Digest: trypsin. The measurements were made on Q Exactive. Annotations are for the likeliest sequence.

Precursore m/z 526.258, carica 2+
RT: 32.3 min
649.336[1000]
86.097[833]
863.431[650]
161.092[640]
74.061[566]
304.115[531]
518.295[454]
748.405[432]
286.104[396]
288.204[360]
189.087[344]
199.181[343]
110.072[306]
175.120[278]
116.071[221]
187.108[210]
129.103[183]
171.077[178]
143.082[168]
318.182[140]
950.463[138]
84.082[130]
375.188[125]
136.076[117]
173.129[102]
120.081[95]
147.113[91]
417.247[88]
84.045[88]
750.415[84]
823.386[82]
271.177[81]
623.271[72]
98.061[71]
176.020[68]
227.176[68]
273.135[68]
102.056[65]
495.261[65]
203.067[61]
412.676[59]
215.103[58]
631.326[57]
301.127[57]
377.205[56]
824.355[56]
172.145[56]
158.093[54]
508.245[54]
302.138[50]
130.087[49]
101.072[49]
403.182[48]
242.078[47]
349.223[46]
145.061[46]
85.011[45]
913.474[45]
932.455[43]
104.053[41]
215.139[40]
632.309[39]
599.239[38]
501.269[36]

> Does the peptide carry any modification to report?
No modification to report.

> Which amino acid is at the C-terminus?
The residue is arginine (R).

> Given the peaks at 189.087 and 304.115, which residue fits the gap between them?
The gap amounts to 115.028; the matching residue is aspartate (D) at residue mass 115.027.

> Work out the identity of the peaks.
y1 175.120; y2 288.204; y3 417.247; y4 518.295; y5 649.336; y6 748.405; y7 863.431; y8 950.463; b2 189.087; b3 304.115; b4 403.182; y1-NH3 158.093; y2-NH3 271.177; y4-NH3 501.269; y5-H2O 631.326; y5-NH3 632.309; y8-H2O 932.455; b2-H2O 171.077; b3-H2O 286.104; a1 74.061; a2 161.092; a4 375.188; internal-DV-CO 187.108; internal-SD 203.067; internal-DV 215.103; internal-SDV 302.138; imm. E-H2O 84.045; imm. L/I 86.097; imm. E 102.056; imm. M 104.053

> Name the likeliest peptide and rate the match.
TSDVMTELR [99%]

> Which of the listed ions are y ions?
y1, y2, y3, y4, y5, y6, y7 and y8.

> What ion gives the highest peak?
That peak, m/z 649.336, is y5: the last 5 residues (MTELR), charge 1+.